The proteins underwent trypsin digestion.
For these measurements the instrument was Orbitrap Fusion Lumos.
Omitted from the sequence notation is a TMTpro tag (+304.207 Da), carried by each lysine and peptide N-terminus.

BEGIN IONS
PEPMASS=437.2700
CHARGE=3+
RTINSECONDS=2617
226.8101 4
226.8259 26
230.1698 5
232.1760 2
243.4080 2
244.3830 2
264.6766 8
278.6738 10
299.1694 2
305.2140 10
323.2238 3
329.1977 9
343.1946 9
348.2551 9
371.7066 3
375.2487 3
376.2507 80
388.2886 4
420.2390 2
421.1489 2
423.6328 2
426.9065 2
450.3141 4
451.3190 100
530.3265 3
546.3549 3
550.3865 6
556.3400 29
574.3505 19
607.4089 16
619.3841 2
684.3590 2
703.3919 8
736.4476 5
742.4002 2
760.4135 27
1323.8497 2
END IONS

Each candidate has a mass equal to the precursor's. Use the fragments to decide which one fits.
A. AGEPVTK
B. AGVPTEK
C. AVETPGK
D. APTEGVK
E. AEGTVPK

Pick D, APTEGVK.

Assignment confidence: almost certain
Ion assignments:
305.2140 intact tag
348.2551 a1
376.2507 b1
451.3190 y1
546.3549 a3
550.3865 y2
556.3400 b3-H2O
574.3505 b3
607.4089 y3
703.3919 b4
736.4476 y4
742.4002 b5-H2O
760.4135 b5